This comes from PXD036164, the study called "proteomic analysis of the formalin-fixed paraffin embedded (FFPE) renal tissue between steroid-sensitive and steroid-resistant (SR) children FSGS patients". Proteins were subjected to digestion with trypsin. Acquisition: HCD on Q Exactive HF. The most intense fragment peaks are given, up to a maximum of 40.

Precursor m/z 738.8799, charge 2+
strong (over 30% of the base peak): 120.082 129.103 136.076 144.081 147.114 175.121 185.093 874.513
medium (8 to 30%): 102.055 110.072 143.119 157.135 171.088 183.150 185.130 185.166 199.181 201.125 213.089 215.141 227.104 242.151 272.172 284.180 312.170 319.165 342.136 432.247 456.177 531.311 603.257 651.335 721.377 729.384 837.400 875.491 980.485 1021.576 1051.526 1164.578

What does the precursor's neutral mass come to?
With 1.00728 as the proton mass, (m/z − 1.00728) × 2 = 1475.745 Da.

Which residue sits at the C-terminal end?
K (lysine).

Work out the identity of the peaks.
120.082 → immonium F
874.513 → y_8
129.103 → y_1-H2O
147.114 → y_1
185.093 → a_2
102.055 → immonium E
432.247 → y_4
319.165 → y_3
213.089 → b_2
456.177 → b_4
342.136 → b_3
1021.576 → y_9

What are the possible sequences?
DPENFPFVVLGN(+0.98)K, confident, 98%

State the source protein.
Ras-related protein Rab-7a (RAB7A, P51149), residues 114 to 126.